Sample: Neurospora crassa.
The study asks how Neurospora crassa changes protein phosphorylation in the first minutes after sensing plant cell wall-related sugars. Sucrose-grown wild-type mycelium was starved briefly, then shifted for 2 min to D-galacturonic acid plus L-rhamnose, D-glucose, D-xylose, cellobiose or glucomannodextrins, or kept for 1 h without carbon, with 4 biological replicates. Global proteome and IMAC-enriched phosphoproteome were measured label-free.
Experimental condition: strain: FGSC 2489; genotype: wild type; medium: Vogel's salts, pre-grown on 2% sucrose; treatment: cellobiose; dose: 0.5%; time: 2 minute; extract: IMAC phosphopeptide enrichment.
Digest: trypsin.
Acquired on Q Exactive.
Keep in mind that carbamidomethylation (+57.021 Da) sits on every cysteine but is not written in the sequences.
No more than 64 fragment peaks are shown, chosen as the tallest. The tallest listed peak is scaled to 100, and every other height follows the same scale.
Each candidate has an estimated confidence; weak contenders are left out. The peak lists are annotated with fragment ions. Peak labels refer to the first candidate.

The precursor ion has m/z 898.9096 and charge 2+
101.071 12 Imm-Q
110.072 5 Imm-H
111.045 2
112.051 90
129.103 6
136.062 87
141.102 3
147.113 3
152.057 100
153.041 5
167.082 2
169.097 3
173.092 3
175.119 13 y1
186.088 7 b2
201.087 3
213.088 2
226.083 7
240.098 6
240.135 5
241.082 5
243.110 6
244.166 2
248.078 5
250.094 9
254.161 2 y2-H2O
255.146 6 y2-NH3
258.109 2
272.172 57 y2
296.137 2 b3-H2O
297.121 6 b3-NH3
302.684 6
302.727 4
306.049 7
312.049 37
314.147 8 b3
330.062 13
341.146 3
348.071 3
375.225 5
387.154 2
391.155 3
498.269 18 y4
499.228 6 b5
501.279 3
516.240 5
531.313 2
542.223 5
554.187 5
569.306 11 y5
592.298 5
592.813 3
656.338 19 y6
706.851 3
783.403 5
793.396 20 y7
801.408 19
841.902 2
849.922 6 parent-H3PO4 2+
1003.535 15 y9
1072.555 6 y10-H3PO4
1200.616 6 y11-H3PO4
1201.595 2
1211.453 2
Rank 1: ANQNAQS(+79.97)PIHSAPEPR (very high, 99%)
Chemical formula: C71H114N25O28P
Calculated monoisotopic mass: 1795.8003 Da
Error: +2.4 ppm
Backbone bonds with an ion: 10 of 15
Protein match: Mucin-7 (NCU02952, Q7SHF2)
Residues the ladder does not order: A1-N2, N4-A5, Q6-S7, P8-I9, P13-E14